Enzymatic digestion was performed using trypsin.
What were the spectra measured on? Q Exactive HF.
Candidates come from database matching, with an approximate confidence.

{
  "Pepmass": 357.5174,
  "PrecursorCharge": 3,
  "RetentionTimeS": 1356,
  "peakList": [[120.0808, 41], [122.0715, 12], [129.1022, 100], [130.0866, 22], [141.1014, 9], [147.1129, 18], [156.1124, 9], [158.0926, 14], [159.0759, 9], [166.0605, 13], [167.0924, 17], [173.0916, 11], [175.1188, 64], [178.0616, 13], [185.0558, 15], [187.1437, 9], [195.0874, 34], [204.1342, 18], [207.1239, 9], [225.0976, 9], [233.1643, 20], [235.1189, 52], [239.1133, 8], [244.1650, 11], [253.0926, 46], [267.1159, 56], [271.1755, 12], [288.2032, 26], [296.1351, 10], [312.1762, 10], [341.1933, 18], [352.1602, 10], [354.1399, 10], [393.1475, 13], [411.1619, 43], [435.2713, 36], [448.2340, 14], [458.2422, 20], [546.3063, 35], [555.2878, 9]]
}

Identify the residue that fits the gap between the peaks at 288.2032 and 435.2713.
The spacing comes out at 147.0681. That corresponds to phenylalanine (F), residue mass 147.0684.

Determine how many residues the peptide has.
9 residues long.

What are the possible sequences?
GTHDPQFIR
Probability correct: 99%

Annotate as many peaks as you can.
175.12 [y1]; 288.20 [y2]; 435.27 [y3]; 159.08 [b2]; 296.14 [b3]; 411.16 [b4]; 158.09 [y1-NH3]; 271.18 [y2-NH3]; 546.31 [y4-NH3]; 393.15 [b4-H2O]; 354.14 [THD internal]; 120.08 [Imm-F]

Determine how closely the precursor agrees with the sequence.
The error is -0.1 ppm, given a calculated m/z of 357.5174.

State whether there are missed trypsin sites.
Missed cleavages: none.

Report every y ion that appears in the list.
y1, y2 and y3.